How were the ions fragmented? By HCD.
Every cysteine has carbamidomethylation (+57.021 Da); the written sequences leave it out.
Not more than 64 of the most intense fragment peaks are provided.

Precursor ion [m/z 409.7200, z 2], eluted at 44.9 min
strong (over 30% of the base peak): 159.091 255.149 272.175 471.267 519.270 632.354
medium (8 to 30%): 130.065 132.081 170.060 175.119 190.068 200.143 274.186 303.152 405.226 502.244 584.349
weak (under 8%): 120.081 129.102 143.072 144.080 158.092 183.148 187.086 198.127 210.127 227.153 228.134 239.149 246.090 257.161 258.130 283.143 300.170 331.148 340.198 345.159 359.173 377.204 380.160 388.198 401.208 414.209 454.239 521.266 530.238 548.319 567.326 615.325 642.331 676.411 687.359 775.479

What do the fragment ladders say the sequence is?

Neutral precursor mass: 817.425 Da, from m/z 409.7200 at charge 2+.

y series from the C-terminal end, starting value H2O + H+ (19.018):
y1 175.119: +156.101 = R
y2 274.186: +99.067 = V
y3 405.226: +131.040 = M
y4 519.270: +114.044 = N
y5 632.354: +113.084 = L/I
Between the last y ion and the whole peptide (MH+): 186.08 = W

Here is the b series, read from the N-terminus and starting from a proton (1.007):
b2 300.170: +299.163 = a gap, perhaps L/I + W
b3 414.209: +114.039 = N
Between the last b ion and the whole peptide (MH+ - H2O): 386.21 = a stretch that the mass alone does not identify

Sequence matched: WLNMVR (theoretical mass 817.427 Da). The mass differences alone cannot distinguish L from I.

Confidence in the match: 99%
Labelled peaks: y4 = 519.270; y5 = 632.354; immonium W = 159.091; a2 = 272.175; y1 = 175.119; y4-NH3 = 502.244; y2 = 274.186; y3 = 405.226; int(NM) = 246.090; y2-NH3 = 257.161; b2 = 300.170; precursor-NH3²⁺ = 401.208; y5-NH3 = 615.325; y1-NH3 = 158.092; int(LN) = 228.134; int(LNM) = 359.173; int(NMV) = 345.159; y3-NH3 = 388.198; b3 = 414.209